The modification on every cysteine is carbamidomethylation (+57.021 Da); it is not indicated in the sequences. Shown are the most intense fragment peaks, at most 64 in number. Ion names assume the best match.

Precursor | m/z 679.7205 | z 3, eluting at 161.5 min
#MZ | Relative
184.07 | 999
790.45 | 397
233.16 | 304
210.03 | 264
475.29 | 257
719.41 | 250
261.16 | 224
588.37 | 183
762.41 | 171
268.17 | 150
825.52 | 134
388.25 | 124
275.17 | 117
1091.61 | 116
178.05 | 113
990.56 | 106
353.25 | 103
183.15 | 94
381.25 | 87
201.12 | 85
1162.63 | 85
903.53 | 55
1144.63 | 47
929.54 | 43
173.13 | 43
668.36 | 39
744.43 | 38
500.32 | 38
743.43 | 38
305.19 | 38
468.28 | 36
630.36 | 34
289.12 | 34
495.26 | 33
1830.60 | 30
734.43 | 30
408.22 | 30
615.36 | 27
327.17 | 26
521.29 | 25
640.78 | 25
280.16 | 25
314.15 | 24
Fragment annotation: 201.12 -> y2-NH3 | 233.16 -> a2 | 261.16 -> b2 | 268.17 -> PLG internal | 275.17 -> y3 | 381.25 -> PLGI internal | 388.25 -> y4 | 408.22 -> b3 | 475.29 -> y5 | 495.26 -> b4 | 588.37 -> y6 | 719.41 -> y7 | 762.41 -> b7 | 790.45 -> y8 | 903.53 -> y9 | 990.56 -> y10 | 1091.61 -> y11 | 1144.63 -> y12-H2O
Match: IFFSPLGIATSLAMLSLGAK (very strong)
Formula: C96H157N21O25S | Calculated mass: 2036.1380 Da | Error: +0.8 ppm | From protein: Alpha-1-antitrypsin homolog (LOC106608112, A0A1S3SAE4) | Protein positions: 84-103 | Termini: one end was not made by the enzyme | Order not shown by the fragments: I1-F2, P5-G7, I8-A9, G18-K20

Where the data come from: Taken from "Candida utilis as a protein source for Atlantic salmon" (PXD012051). Sampled organism(s): Salmo salar. Experimental condition: material: blood plasma. The proteins were cleaved with trypsin. The mass spectrometer was Q Exactive.